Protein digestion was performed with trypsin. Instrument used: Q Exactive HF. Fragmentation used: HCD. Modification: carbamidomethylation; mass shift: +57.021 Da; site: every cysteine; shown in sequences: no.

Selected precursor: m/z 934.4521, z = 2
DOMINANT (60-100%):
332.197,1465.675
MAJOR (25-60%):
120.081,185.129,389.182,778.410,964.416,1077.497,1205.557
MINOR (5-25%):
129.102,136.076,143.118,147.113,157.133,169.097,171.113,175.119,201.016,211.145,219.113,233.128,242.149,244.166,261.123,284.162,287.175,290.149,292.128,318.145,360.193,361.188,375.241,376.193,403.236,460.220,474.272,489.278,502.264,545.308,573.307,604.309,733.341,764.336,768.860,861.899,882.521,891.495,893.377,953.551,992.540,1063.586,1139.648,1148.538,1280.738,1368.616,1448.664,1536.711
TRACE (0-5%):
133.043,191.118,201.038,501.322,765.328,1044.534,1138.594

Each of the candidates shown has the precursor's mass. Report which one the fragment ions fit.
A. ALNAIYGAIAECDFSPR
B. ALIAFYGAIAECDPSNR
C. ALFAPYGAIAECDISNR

Candidate C. The matched b and y ions number 2 for A, 3 for B and 18 for C.

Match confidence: firm, 99%
Peaks accounted for:
120.081: immonium F
133.043: immonium C(cam)
136.076: immonium Y
157.133: a2+
169.097: int(AP)
175.119: y1+
185.129: b2+
191.118: int(FA-CO)
219.113: int(FA)
233.128: int(PY-CO)
242.149: int(GAI)
261.123: int(PY)
292.128: int(YGA)
318.145: int(PYG)
332.197: b3+
375.241: a4+
376.193: y3+
389.182: int(APYG)
403.236: b4+
489.278: y4+
502.264: int(PYGAI)
573.307: int(PYGAIA)
604.309: y5+
733.341: y13++
764.336: y6+
768.860: y14++
893.377: y7+
964.416: y8+
1077.497: y9+
1148.538: y10+
1205.557: y11+
1368.616: y12+
1465.675: y13+
1536.711: y14+